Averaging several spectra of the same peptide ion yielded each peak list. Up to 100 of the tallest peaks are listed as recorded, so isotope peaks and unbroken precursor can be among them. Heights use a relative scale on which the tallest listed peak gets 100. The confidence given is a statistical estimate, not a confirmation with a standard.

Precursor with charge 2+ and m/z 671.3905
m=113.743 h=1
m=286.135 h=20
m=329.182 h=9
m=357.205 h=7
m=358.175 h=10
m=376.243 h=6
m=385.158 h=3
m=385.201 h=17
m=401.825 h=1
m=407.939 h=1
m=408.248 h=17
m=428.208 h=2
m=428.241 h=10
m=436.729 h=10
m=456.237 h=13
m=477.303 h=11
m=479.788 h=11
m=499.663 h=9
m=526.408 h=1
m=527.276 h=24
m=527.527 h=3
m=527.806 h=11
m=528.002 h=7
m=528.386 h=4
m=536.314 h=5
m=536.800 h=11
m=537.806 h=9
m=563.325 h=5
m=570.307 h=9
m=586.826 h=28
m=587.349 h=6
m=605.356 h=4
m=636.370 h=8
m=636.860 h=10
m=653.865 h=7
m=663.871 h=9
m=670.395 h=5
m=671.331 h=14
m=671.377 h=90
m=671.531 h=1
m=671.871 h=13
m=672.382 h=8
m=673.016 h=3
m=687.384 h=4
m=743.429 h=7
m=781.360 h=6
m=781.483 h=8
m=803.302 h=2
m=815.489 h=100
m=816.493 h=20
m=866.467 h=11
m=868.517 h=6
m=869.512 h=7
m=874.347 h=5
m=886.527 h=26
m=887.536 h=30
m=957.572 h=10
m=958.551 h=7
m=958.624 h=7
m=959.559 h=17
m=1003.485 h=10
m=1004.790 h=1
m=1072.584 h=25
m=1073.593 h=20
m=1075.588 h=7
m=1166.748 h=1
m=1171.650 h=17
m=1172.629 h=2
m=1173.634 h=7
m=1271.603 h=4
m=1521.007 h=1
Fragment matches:
376.243 → y3+
477.303 → y4+
605.356 → y5+
815.489 → y7+
408.248 → y7++
886.527 → y8+
957.572 → y9+
1072.584 → y10+
536.800 → y10++
1171.650 → y11+
385.201 → b4+
456.237 → b5+
527.276 → b6+
587.349 → y5-H2O+
868.517 → y8-H2O+
869.512 → y8-NH3+
357.205 → a4+
428.241 → a5+
671.377 → precursor++
286.135 → VDA internal
671.871 → precursor++ isotope
672.382 → precursor++ 2nd isotope
816.493 → y7+ isotope
1073.593 → y10+ isotope
Candidate: AVVDAAPIQTTKK - near certain
Elemental formula: C59H104N16O19
Monoisotopic mass: 1340.7664 Da
Protein: Pyruvate, phosphate dikinase 1, chloroplastic (PPDK1, P11155)
Protein positions: 63-75
Order taken from the database: A1-V2, P7-I8, T11-K13

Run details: Sample source (organism): Zea mays. The fragments were produced by CID.